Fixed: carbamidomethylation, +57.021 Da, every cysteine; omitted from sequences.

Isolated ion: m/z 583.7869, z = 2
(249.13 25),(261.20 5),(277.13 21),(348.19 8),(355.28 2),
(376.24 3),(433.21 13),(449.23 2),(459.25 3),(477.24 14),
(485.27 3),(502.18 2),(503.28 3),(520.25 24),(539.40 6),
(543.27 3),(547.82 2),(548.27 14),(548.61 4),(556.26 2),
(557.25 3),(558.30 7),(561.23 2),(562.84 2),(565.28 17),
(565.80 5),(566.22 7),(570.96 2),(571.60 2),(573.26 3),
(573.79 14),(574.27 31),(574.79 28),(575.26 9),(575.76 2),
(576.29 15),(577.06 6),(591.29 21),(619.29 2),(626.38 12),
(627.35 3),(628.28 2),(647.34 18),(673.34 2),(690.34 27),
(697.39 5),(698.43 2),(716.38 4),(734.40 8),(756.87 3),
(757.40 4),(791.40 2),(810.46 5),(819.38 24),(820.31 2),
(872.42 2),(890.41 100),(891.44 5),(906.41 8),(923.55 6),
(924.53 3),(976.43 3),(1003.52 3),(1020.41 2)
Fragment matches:
m/z 890.41: y9
m/z 574.79: p-H2O 2+
m/z 690.34: y7
m/z 249.13: a2
m/z 819.38: y8
m/z 520.25: y5
m/z 277.13: b2
m/z 591.29: y6
m/z 647.34: b6
m/z 576.29: b5
m/z 548.27: a5
m/z 477.24: b4
m/z 433.21: y4
m/z 348.19: b3
m/z 906.41: b9
m/z 734.40: b7
m/z 558.30: b5-H2O
m/z 891.44: y9 13C
m/z 261.20: y2
m/z 716.38: b7-H2O
m/z 503.28: y5-NH3
m/z 376.24: y3
m/z 573.26: y6-H2O
m/z 459.25: b4-H2O
m/z 872.42: y9-H2O
m/z 1020.41: b10
m/z 673.34: y7-NH3
m/z 820.31: y8 13C
m/z 791.40: b8
m/z 449.23: a4
Matches:
  YLAEVASGDNK | very high, 99%
Mods: none | Molecular formula: C50H79N13O19 | Theoretical neutral mass: 1165.5615 Da | Precursor error: -1.9 ppm | Matched intensity: 70% | Bonds covered: 9 of 10 | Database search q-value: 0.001 | Precursor neutral mass: 1165.559 Da

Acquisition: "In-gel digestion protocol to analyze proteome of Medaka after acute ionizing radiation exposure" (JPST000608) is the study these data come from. Protease: trypsin. Fragment masses are of low resolution, good to about 0.5 m/z.